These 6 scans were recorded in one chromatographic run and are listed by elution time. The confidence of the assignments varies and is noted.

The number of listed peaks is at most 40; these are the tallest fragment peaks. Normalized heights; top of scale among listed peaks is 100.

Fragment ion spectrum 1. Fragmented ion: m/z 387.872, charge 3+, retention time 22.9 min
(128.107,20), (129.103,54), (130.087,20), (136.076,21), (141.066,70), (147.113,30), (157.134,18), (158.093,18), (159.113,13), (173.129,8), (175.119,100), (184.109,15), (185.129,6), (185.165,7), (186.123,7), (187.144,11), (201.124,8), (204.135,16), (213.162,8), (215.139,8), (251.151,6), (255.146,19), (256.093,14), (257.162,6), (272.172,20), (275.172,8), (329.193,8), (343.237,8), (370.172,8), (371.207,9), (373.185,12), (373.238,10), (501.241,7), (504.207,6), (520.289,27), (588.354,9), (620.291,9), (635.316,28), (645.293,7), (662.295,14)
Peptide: no reliable match

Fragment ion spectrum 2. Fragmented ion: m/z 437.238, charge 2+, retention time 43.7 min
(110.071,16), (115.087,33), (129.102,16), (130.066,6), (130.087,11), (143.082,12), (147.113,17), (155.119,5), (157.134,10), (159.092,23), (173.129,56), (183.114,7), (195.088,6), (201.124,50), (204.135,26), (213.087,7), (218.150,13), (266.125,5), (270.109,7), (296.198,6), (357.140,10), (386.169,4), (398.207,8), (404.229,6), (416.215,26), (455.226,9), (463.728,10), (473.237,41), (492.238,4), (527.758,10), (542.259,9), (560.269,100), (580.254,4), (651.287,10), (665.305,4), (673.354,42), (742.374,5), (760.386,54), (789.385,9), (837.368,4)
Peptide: LSISGPDGK (almost certain, 99%)
Modified residues: none | Chemical formula: C37H64N10O14 | Calculated monoisotopic mass: 872.4603 Da
Explained peaks:
560.269 → y6
173.129 → a2
760.386 → y8
201.124 → b2
673.354 → y7
473.237 → y5
204.135 → y2
416.215 → y4
147.113 → y1
129.102 → y1-H2O
130.087 → y1-NH3
357.140 → int(SGPD)
542.259 → y6-H2O
455.226 → y5-H2O
398.207 → y4-H2O
270.109 → int(GPD)
183.114 → b2-H2O
213.087 → int(PD)
296.198 → b3-H2O
742.374 → y8-H2O

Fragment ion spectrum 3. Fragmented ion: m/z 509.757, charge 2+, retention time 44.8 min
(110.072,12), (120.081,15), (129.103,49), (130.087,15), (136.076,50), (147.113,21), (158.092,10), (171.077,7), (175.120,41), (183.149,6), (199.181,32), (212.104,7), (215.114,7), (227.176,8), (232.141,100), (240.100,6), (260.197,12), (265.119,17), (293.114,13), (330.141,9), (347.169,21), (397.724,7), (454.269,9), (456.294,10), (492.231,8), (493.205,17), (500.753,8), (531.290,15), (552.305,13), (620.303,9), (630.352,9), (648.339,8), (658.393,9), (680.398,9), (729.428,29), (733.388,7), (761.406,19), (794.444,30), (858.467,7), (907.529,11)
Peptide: QEMVENLR (highly likely, 90%)
Modified residues: none | Chemical formula: C41H71N13O15S | Calculated monoisotopic mass: 1017.4913 Da | Protein: CRAL-TRIO domain-containing protein (101741724, A0A8R1WHY9)
Explained peaks:
175.120 → y1
761.406 → y6
531.290 → y4
158.092 → y1-NH3
630.352 → y5
500.753 → parent-H2O 2+
240.100 → b2-H2O

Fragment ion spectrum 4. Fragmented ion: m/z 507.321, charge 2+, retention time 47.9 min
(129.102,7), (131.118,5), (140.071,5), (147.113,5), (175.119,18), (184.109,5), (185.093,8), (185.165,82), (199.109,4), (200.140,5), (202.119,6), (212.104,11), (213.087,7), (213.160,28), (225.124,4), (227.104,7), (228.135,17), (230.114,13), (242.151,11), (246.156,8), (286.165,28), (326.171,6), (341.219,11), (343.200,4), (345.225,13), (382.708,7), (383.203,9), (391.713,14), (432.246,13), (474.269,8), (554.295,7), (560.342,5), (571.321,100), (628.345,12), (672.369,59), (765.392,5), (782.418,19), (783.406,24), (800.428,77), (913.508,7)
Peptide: LNILKPTSK (highly likely, 90%)
Modified residues: none | Chemical formula: C46H84N12O13 | Calculated monoisotopic mass: 1012.6281 Da | Protein: Aminopeptidase (101745887, I3VR83)
Explained peaks:
228.135 → b2
432.246 → y4
341.219 → b3
129.102 → y1-H2O
560.342 → y5
200.140 → a2
147.113 → y1

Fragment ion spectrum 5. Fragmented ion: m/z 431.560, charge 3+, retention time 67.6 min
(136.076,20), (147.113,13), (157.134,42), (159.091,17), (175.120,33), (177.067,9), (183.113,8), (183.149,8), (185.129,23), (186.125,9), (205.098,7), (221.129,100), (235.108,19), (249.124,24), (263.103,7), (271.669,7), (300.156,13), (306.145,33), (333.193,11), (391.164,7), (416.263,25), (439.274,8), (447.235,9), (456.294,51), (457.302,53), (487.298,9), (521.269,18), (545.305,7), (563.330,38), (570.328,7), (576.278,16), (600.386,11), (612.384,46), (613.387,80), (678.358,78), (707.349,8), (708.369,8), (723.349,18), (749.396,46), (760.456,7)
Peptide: GKEAALFENWK (highly likely, 90%)
Modified residues: none | Chemical formula: C60H89N15O17 | Calculated monoisotopic mass: 1291.6561 Da | Protein: Fumarylacetoacetase (693082, Q2F699)
Explained peaks:
723.349 → y5
159.091 → imm(W)
576.278 → y4
147.113 → y1
333.193 → y2
186.125 → b2
447.235 → y3
570.328 → b6

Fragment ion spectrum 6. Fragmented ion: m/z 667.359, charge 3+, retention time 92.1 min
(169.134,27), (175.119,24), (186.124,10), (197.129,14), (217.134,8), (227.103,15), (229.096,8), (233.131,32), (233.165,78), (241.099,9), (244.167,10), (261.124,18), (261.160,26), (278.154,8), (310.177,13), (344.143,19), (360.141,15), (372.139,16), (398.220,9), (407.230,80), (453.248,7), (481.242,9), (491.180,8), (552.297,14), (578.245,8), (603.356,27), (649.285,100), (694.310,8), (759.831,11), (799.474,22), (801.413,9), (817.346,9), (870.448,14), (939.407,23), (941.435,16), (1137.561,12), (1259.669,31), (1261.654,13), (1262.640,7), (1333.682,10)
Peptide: LFIETHPEYAPVPVPYK (highly likely, 90%)
Modified residues: none | Chemical formula: C98H142N20O25 | Calculated monoisotopic mass: 1999.0455 Da | Protein: Nuclear pore membrane glycoprotein 210 (A0A8R2R2V3)
Explained peaks:
407.230 → y3
233.165 → a2
1259.669 → y11
603.356 → y5
261.160 → b2
799.474 → y7
870.448 → y15 2+
310.177 → y2
481.242 → int(IETH)

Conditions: The analysed material came from Bombyx mori. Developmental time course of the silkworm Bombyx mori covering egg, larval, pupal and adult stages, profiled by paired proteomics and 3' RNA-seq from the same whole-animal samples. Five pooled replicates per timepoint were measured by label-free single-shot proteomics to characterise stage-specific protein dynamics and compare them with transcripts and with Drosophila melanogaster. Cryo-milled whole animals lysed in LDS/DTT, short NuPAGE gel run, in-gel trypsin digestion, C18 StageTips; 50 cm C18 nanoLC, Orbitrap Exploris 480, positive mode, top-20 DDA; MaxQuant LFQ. Proteolysis: trypsin. MS/MS on Orbitrap Exploris 480, fragmentation by HCD.